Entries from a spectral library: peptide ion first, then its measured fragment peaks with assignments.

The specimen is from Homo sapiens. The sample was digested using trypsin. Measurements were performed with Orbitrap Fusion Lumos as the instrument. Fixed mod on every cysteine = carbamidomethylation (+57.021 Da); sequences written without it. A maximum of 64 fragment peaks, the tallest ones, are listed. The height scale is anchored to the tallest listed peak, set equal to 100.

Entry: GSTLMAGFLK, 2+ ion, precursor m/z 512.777
1) 104.053 3 "immonium M"
2) 110.070 4
3) 115.086 5
4) 120.080 25 "immonium F"
5) 129.102 11 "y(1)-H2O"
6) 130.086 7 "y(1)-NH3"
7) 136.075 10
8) 147.112 15 "y(1)"
9) 155.081 6
10) 169.133 6
11) 175.118 5
12) 178.223 3
13) 183.148 3
14) 185.164 11
15) 187.144 12
16) 191.117 3
17) 197.128 9
18) 199.180 30
19) 201.123 3
20) 205.099 4
21) 210.087 6
22) 215.138 6
23) 217.134 3
24) 219.112 8
25) 227.175 7
26) 228.097 15 "b(3)-H2O"
27) 233.164 7
28) 252.134 6
29) 255.145 7
30) 260.196 6 "y(2)"
31) 276.134 6 "int(AGF)"
32) 276.170 3
33) 283.143 4
34) 294.181 24
35) 295.179 7
36) 301.160 13
37) 302.150 19
38) 342.183 4
39) 365.217 5
40) 366.177 4
41) 371.207 22
42) 387.236 7
43) 399.202 37
44) 407.173 4 "int(MAGF)"
45) 414.242 3
46) 415.233 5
47) 431.745 7 "y(8)-H2O^2"
48) 460.251 3
49) 464.285 8 "y(4)"
50) 484.290 55
51) 505.792 7
52) 506.301 4
53) 535.324 18 "y(5)"
54) 612.352 4
55) 612.847 4
56) 655.869 100
57) 666.362 44 "y(6)"
58) 683.356 3
59) 703.402 11
60) 712.411 41
61) 779.448 22 "y(7)"
62) 812.454 8
63) 880.502 7 "y(8)"
64) 1010.574 23
Conf.: 99%